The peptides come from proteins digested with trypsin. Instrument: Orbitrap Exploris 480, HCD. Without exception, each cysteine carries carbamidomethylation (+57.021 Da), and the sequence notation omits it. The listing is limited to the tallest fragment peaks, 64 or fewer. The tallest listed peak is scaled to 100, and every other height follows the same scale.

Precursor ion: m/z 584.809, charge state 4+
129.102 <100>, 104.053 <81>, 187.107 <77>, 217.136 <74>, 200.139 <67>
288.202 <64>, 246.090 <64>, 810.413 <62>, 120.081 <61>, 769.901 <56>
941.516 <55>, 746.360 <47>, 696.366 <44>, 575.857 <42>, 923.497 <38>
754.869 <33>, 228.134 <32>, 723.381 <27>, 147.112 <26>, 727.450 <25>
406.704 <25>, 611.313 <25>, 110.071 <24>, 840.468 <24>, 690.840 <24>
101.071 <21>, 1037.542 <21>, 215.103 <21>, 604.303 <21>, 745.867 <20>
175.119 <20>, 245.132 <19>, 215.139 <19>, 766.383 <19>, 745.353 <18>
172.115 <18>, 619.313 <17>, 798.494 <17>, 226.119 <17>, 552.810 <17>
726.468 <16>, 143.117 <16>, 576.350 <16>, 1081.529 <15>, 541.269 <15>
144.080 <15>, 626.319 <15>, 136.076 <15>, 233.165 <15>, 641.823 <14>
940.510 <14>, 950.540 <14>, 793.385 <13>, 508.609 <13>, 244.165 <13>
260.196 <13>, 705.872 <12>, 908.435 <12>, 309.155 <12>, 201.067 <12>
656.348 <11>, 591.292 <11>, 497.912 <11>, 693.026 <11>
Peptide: NKQDVLDIKEILDAHNSDIR
Probability: 90%
Modifications: none
Molecular formula: C99H166N30O35
Theoretical neutral mass: 2335.2132 Da
Explained intensity: 13%
Bond coverage: 7 of 19
Neutral mass: 2335.207 Da
Order not shown by the fragments: N1-D7, E10-D13, A14-H15, N16-D18
Peak identities:
175.119 → y1
288.202 → y2
604.303 → y5
406.704 → y7++
641.823 → y11++
705.872 → y12++
508.609 → y13+++
226.119 → b2-NH3
101.071 → Q immonium
110.071 → H immonium
Probably co-isolated: MNISYNWLK (2+), giving y1 147.112, b2 246.090, y2 260.196, y5 723.381, y6 810.413, y7 923.497, y8 1037.542